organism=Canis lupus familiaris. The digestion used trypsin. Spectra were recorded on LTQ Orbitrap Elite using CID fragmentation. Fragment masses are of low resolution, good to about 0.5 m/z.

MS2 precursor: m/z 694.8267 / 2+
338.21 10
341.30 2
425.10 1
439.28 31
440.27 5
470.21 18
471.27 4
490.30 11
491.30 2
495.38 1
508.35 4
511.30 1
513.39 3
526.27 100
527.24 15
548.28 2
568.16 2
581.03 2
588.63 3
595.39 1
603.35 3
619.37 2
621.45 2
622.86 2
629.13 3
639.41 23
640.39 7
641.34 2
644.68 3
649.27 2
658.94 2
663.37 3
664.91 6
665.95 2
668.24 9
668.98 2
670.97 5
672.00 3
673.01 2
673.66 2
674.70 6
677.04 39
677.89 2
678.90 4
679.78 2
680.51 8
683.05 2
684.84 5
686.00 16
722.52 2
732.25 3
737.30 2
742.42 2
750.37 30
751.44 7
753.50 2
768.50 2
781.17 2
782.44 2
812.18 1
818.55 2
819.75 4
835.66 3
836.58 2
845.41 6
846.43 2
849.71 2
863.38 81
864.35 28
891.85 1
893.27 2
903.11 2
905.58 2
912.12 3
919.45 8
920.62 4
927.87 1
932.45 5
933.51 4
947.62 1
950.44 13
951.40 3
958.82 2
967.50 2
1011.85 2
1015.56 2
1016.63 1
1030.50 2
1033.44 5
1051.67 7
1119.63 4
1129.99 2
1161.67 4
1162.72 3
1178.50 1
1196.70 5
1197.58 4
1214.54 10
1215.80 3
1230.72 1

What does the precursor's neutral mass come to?
Subtract 1.00728 from the m/z and multiply the result by 2: 1387.639 Da.

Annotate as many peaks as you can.
y2 +YR at 338.21; y3 +T at 439.28; y4 +S at 526.27; y5 +I at 639.41; y7 +C(triox)E at 919.45; y9 +LE at 1161.67; b4 at 470.21; b6 +C(triox)E at 750.37; b7 +I at 863.38; b8 +S at 950.44; b10 +TY at 1214.54; y4-H2O at 508.35; b5-H2O at 603.35; b6-H2O at 732.25; b7-H2O at 845.41; b8-H2O at 932.45; b9-H2O at 1033.44; parent-H2O++ at 686.00; y3 M+1 at 440.27; b4 M+1 at 471.27; y4 M+1 at 527.24; y5 M+1 at 640.39; b7 M+1 at 864.35; y7 M+1 at 920.62; b8 M+1 at 951.40; y9 M+1 at 1162.72

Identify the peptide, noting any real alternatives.
ARLEC(triox)EISTYR
Conf.: 90%

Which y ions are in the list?
y2, y3, y4, y5, y7 and y9.

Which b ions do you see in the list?
b4, b6, b7, b8 and b10.

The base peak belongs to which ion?
At m/z 526.27 the ion is y4, which denotes the last 4 residues (STYR), charge 1+.